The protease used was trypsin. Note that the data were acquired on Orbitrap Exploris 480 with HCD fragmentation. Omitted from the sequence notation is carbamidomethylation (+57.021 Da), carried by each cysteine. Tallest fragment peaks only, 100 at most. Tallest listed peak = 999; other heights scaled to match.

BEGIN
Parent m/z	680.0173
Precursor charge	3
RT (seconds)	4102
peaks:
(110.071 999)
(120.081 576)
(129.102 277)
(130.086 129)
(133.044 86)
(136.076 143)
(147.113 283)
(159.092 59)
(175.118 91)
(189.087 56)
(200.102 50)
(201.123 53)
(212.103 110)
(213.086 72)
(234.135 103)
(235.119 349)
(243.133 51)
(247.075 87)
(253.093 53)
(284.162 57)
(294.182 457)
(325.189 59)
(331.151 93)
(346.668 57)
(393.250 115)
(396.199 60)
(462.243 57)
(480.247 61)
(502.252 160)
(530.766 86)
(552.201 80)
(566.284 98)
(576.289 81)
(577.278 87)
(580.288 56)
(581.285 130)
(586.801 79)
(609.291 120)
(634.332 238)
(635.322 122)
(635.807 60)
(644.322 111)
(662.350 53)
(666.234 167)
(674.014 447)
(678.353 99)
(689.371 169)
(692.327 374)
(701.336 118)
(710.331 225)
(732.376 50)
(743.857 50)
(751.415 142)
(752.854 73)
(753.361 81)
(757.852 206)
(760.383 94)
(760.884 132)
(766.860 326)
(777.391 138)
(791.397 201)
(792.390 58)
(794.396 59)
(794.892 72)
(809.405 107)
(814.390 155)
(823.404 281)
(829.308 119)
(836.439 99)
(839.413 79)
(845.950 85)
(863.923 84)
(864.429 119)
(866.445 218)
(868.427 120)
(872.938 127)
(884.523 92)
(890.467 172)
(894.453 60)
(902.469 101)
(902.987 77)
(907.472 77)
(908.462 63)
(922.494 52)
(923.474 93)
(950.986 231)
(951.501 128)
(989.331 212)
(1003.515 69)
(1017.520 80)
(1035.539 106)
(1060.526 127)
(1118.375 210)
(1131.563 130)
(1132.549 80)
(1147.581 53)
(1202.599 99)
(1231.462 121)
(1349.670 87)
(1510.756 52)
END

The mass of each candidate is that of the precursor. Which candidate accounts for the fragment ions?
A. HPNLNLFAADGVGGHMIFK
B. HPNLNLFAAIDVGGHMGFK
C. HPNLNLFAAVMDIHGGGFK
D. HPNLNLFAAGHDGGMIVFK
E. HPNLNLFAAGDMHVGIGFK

Select D (HPNLNLFAAGHDGGMIVFK). The counts of b and y ions that match are 18 for A, 17 for B, 17 for C, 28 for D and 20 for E.

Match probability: 99%
Fragment matches: 147.113 [y1], 294.182 [y2], 393.250 [y3], 751.415 [y7], 866.445 [y8], 1003.515 [y9], 502.252 [y9++], 1060.526 [y10], 530.766 [y10++], 1131.563 [y11], 566.284 [y11++], 1202.599 [y12], 1349.670 [y13], 902.469 [y17++], 950.986 [y18++], 634.332 [y18+++], 235.119 [b2], 462.243 [b4], 576.289 [b5], 689.371 [b6], 836.439 [b7], 907.472 [b8], 1035.539 [b10], 586.801 [b11++], 644.322 [b12++], 701.336 [b14++], 766.860 [b15++], 823.404 [b16++], 872.938 [b17++], 129.102 [y1-H2O], 130.086 [y1-NH3], 331.151 [b3-H2O], 890.467 [b8-NH3], 1017.520 [b10-H2O], 635.807 [b12-NH3++], 692.327 [b14-H2O++], 757.852 [b15-H2O++], 814.390 [b16-H2O++], 863.923 [b17-H2O++], 864.429 [b17-NH3++], 674.014 [precursor-H2O+++], 200.102 [internal AAG], 212.103 [internal PN], 253.093 [internal HD], 325.189 [internal PNL], 110.071 [imm. H], 120.081 [imm. F]